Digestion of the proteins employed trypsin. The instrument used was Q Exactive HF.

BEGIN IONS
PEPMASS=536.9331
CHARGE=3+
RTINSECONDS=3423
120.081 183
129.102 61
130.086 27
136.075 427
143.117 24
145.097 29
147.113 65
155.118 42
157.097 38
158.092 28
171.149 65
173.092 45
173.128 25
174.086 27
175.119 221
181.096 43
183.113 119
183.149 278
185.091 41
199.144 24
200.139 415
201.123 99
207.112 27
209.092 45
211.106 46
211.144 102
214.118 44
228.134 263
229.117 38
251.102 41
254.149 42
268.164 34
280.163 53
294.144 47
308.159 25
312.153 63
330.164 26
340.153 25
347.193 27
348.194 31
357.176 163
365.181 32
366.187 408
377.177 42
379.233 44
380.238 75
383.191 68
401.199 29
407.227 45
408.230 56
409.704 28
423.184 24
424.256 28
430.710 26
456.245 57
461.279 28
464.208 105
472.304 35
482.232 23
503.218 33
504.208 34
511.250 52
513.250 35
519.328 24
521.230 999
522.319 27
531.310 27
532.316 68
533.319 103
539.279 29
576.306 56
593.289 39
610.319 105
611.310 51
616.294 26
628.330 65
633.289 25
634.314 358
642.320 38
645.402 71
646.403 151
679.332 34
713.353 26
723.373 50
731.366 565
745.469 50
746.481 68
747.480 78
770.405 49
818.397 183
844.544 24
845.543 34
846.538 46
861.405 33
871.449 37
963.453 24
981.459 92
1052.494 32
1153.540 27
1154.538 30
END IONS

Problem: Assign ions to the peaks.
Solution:
y1 +R 175.119
y3 +SD 377.177
y4 +S 464.208
y5 +G 521.230
y6 +L 634.314
y7 +P 731.366
y7^2 366.187
y8 +S 818.397
y8^2 409.704
y9 +Y 981.459
y10 +A 1052.494
y11 +T 1153.540
b2 +NL 228.134
b3 +E 357.176
b4 +V 456.245
b6 +TA 628.330
y1-NH3 158.092
y5-H2O 503.218
y5-NH3 504.208
y7-H2O 713.353
y9-H2O 963.453
y9-H2O^2 482.232
b2-NH3 211.106
b3-NH3 340.153
b5-H2O 539.279
b6-H2O 610.319
a2 200.139
TA-CO internal 145.097
SP-CO internal 157.097
TA internal 173.092
VT-CO internal 173.128
VT-H2O internal 183.113
PL-CO internal 183.149
SP internal 185.091
VT internal 201.123
PL internal 211.144
EV internal 229.117
YS internal 251.102
PLG internal 268.164
EVT-H2O internal 312.153
EVT internal 330.164
EVTA internal 401.199
TAYS internal 423.184
Imm-Y 136.075
y11+i 1154.538

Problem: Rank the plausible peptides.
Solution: NLEVTAYSPLGSSDR
Conf.: 99%
Not ruled out: none in contention

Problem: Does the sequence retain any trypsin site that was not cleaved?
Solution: Zero.

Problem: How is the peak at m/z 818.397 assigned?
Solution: The ion y8 gives the peak at m/z 818.397; it corresponds to the last 8 residues (SPLGSSDR), charge 1+.

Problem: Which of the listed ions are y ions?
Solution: y1, y3, y4, y5, y6, y7, y8, y9, y10 and y11.